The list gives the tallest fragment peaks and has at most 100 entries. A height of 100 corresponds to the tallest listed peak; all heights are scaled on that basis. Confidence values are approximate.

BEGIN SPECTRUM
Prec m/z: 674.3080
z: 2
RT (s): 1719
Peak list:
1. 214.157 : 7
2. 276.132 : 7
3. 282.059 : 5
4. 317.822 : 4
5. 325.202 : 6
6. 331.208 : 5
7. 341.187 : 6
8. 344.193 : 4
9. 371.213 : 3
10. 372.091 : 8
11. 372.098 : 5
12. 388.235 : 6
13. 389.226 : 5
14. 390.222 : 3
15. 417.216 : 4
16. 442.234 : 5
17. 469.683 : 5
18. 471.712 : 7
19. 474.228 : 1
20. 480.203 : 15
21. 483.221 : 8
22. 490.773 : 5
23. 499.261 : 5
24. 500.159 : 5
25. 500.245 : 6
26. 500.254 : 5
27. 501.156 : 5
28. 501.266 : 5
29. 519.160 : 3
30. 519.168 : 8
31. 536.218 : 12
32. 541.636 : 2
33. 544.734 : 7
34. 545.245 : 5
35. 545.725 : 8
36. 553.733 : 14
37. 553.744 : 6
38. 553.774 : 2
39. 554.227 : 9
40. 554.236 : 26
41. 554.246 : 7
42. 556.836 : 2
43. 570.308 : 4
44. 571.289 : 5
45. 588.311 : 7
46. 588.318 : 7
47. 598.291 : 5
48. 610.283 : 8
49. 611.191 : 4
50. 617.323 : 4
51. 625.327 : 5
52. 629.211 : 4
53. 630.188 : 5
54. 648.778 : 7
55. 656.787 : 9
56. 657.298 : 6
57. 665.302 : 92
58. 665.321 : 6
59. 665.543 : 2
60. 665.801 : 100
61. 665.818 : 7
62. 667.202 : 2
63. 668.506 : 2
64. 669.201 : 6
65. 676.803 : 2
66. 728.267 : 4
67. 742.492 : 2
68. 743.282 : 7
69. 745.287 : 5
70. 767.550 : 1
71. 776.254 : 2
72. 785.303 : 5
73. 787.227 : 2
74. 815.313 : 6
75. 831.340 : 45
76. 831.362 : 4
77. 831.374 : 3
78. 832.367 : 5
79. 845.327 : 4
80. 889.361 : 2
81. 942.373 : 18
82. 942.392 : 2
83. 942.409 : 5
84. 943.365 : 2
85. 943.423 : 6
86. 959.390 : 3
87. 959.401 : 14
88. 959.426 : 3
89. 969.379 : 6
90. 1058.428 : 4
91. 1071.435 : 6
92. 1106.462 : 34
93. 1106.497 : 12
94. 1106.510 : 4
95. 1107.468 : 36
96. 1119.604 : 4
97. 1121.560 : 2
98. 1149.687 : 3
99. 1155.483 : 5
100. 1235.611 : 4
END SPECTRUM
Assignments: [(665.801, "parent-NH3^2+"), (665.302, "parent-H2O^2+"), (831.340, "y6"), (1107.468, "y8 M+1"), (1106.462, "y8"), (942.373, "y7-NH3"), (480.203, "y7^2+"), (553.733, "y8^2+"), (959.401, "y7"), (610.283, "y9^2+"), (588.311, "y5"), (544.734, "y8-H2O^2+"), (743.282, "b5-NH3"), (214.157, "a2"), (276.132, "internal FQ"), (331.208, "y3"), (500.254, "b4-NH3"), (442.234, "y4-H2O"), (499.261, "b4-H2O"), (372.098, "internal QY(ph)"), (571.289, "y5-NH3"), (1155.483, "b9-H2O"), (625.327, "parent-H3PO4^2+"), (570.308, "y5-H2O"), (371.213, "b3-H2O"), (519.160, "internal FQY(ph)")]
Candidates, best first: {"QLFQY(ph)QEGVR": 0.99}
Mods: phosphorylation on Y5
Error: -0.4 ppm
Backbone bonds with an ion: 6 of 9
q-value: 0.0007
Source protein: Pre-mRNA cleavage complex 2 protein Pcf11 (PCF11, O94913)
Residues: 691-700
Taxon: Homo sapiens
Neutral mass: 1346.601 Da

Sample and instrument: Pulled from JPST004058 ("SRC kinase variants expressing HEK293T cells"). Material from Homo sapiens was analysed. Sample conditions: strain: HEK293T; material: cell lysate; extract: TiO2 phosphopeptide enrichment. Proteolytic enzyme: trypsin.